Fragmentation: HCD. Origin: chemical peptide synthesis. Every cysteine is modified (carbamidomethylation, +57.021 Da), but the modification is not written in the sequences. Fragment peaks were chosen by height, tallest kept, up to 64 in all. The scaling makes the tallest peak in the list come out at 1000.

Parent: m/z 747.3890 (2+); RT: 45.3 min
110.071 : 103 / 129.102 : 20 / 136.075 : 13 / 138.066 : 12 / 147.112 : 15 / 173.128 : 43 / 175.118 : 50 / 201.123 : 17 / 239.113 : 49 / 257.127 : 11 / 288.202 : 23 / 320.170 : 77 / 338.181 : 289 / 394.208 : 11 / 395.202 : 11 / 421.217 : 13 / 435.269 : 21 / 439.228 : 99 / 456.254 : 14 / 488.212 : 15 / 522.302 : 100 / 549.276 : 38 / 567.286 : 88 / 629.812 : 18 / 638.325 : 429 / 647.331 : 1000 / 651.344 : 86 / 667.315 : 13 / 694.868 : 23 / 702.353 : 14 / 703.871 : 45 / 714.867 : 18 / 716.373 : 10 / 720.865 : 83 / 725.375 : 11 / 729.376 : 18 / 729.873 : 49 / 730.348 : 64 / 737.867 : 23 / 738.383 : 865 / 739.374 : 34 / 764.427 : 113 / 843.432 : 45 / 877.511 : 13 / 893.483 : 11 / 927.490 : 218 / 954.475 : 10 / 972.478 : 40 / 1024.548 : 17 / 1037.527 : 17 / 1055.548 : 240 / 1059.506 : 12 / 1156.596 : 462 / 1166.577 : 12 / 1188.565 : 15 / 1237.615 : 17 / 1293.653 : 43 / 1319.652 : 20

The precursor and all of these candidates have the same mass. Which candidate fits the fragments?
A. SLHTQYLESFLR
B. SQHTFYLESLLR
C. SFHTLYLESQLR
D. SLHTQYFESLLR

Answer: A (SLHTQYLESFLR). The number of matched b and y ions is 21 for A, 4 for B, 4 for C and 15 for D.

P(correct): 99%
Fragment assignments: 110.071: Imm-H | 136.075: Imm-Y | 173.128: a2 | 175.118: y1 | 201.123: b2 | 239.113: internal-HT | 288.202: y2 | 320.170: b3-H2O | 338.181: b3 | 421.217: b4-H2O | 435.269: y3 | 439.228: b4 | 522.302: y4 | 549.276: b5-H2O | 567.286: b5 | 638.325: y10-H2O^2+ | 647.331: y10^2+ | 651.344: y5 | 694.868: y11-H2O^2+ | 702.353: a6 | 703.871: y11^2+ | 730.348: b6 | 738.383: precursor-H2O^2+ | 764.427: y6 | 843.432: b7 | 927.490: y7 | 972.478: b8 | 1055.548: y8 | 1059.506: b9 | 1156.596: y9 | 1188.565: b10-H2O | 1293.653: y10 | 1319.652: b11